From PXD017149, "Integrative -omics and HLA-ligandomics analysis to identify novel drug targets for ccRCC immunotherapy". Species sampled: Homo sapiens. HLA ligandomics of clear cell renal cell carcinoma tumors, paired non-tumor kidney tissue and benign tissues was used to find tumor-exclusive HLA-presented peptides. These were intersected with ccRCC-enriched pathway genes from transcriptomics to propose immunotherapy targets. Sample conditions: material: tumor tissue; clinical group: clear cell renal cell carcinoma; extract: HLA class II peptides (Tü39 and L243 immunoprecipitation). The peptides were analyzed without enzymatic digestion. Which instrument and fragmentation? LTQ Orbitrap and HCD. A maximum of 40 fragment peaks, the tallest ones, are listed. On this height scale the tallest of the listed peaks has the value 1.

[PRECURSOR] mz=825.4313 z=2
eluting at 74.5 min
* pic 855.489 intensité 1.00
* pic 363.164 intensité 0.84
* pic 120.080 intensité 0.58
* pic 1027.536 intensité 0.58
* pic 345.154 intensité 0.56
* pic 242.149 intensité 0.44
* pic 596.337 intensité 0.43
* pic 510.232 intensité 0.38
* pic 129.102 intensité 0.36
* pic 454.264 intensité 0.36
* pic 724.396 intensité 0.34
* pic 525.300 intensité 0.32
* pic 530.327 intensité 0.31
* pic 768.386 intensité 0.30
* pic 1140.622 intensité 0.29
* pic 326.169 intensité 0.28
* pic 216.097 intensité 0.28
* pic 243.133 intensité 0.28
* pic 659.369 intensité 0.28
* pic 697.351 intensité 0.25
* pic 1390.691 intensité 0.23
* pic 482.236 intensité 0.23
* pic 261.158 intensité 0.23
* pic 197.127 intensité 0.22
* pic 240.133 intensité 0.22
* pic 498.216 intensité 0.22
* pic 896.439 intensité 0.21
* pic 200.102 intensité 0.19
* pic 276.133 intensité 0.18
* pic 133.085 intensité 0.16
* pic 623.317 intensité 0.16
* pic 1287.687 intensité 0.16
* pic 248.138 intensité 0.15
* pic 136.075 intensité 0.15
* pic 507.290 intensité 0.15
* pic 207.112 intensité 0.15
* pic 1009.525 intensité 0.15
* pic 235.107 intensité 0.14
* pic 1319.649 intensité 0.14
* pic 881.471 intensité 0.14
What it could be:
* FSQFLGDPVEKAAQL	99%
Mods: none
Formula: C76H116N18O23
Theoretical neutral mass: 1648.8461 Da
Precursor error: +1.2 ppm
From protein: EF-hand calcium-binding domain-containing protein 14 (EFCAB14, O75071)
Observed mass: 1648.848 Da
Peak labels:
y8: 855.49
b3: 363.16
imm. F: 120.08
y10: 1027.54
b3-H2O: 345.15
y2-H2O: 242.15
int(PVEKAA): 596.34
b4: 510.23
int(PVEK): 454.26
int(PVEKA): 525.30
y5: 530.33
y11: 1140.62
int(PVE): 326.17
int(SQ): 216.10
y2-NH3: 243.13
y6: 659.37
b13: 1390.69
a4: 482.24
int(FL): 261.16
int(PV): 197.13
int(AQ): 200.10
int(QF): 276.13
b5: 623.32
y12: 1287.69
int(QF-CO): 248.14
a2: 207.11
y10-H2O: 1009.53
b2: 235.11
b12: 1319.65